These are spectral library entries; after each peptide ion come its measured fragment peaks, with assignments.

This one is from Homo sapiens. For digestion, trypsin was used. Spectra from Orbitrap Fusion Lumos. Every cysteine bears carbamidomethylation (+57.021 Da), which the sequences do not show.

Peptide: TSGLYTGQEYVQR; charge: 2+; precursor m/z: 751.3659
```text
128.830 <10.0>;
136.075 <44.6> "imm. Y";
156.245 <13.1>;
175.119 <35.1> "y1";
220.019 <14.4>;
228.097 <27.1> "b3-H2O";
246.107 <30.2> "b3";
270.179 <15.8>;
312.177 <16.9>;
331.198 <33.8>;
341.183 <16.5> "b4-H2O";
411.245 <18.5>;
471.258 <18.5>;
488.758 <16.2>;
565.305 <17.5> "y4";
708.414 <22.4>;
765.438 <29.2>;
766.434 <32.5>;
853.473 <28.7>;
879.430 <74.2> "y7";
980.481 <97.7> "y8";
1051.521 <20.3>;
1143.537 <100.0> "y9";
1154.229 <17.2>;
1463.218 <17.2>
```
Estimated probability: 0.99

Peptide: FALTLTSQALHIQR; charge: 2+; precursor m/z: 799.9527
```text
136.075 <6.3>;
147.112 <6.3>;
157.132 <9.4>;
159.091 <11.1>;
175.118 <8.4> "y1";
185.127 <9.3>;
187.143 <7.9> "internal LT-CO";
191.117 <16.6> "a2";
199.180 <6.7>;
202.082 <6.9>;
214.118 <6.2>;
215.138 <9.8> "internal LT";
216.097 <8.0> "internal SQ";
216.134 <5.4>;
219.112 <33.6> "b2";
228.134 <6.0>;
237.123 <42.7>;
265.118 <13.7>;
268.165 <9.2>;
287.174 <6.1>;
303.177 <12.6> "y2";
332.196 <11.4> "b3";
342.178 <9.2>;
394.162 <10.4>;
396.223 <5.2>;
400.220 <10.7>;
415.233 <25.8> "b4-H2O";
416.260 <13.6> "y3";
433.244 <13.4> "b4";
479.231 <6.8>;
491.227 <9.1>;
527.799 <5.1>;
528.315 <6.1> "b5-H2O";
531.312 <12.6>;
553.320 <22.8> "y4";
583.832 <6.5> "y10++";
607.284 <7.6>;
634.359 <8.9> "y11++";
666.404 <17.4> "y5";
675.365 <7.4>;
681.894 <5.5> "y12-H2O++";
690.900 <10.8> "y12++";
737.439 <23.0> "y6";
746.402 <9.6>;
751.396 <5.9>;
776.426 <7.8>;
821.418 <12.5>;
865.498 <19.7> "y7";
879.469 <7.2>;
913.497 <19.5>;
946.524 <8.1>;
950.458 <12.7>;
952.530 <54.3> "y8";
1036.557 <5.3> "y9-NH3";
1053.579 <100.0> "y9";
1063.546 <16.0>;
1134.579 <10.4>;
1158.610 <79.9>;
1166.661 <44.2> "y10";
1205.616 <8.5>;
1267.710 <40.4> "y11";
1334.655 <6.8>;
1380.786 <8.9> "y12";
1501.726 <8.7>
```
Estimated probability: 0.99

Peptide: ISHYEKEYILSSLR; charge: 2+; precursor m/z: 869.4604
```text
149.321 <7.3>;
175.118 <23.9> "y1";
178.194 <39.5>;
225.098 <16.9> "internal SH";
235.085 <7.6>;
242.147 <8.9>;
244.166 <41.2>;
266.125 <8.6>;
273.134 <12.1> "internal HY-CO";
301.130 <23.0> "internal HY";
302.162 <10.0>;
320.172 <32.0> "b3-H2O";
328.114 <24.2>;
338.183 <62.2> "b3";
339.240 <14.0>;
365.194 <12.0>;
368.157 <20.3>;
388.162 <12.1> "internal SHY";
399.150 <8.3>;
412.256 <41.6>;
440.817 <7.4>;
447.214 <9.4>;
462.264 <16.1> "y4";
473.248 <14.8> "a4";
496.217 <44.6>;
501.243 <10.0> "b4";
502.256 <10.1>;
575.352 <21.3> "y5";
595.285 <49.2>;
630.290 <21.8> "b5";
700.874 <10.7> "y11++";
750.487 <34.3>;
769.408 <77.4> "y12++";
812.924 <42.5> "y13++";
837.520 <26.6>;
851.488 <54.3> "y7";
860.452 <25.7> "prec-H2O++";
936.588 <15.5>;
937.597 <17.3>;
980.546 <68.2> "y8";
1006.509 <10.5>;
1067.638 <17.2>;
1072.546 <10.9>;
1108.640 <66.8> "y9";
1121.524 <13.4>;
1145.569 <10.0> "b9-H2O";
1219.690 <13.0>;
1237.680 <100.0> "y10";
1400.746 <92.9> "y11";
1465.789 <12.9>;
1467.786 <12.2>;
1669.732 <9.9>
```
Estimated probability: 0.99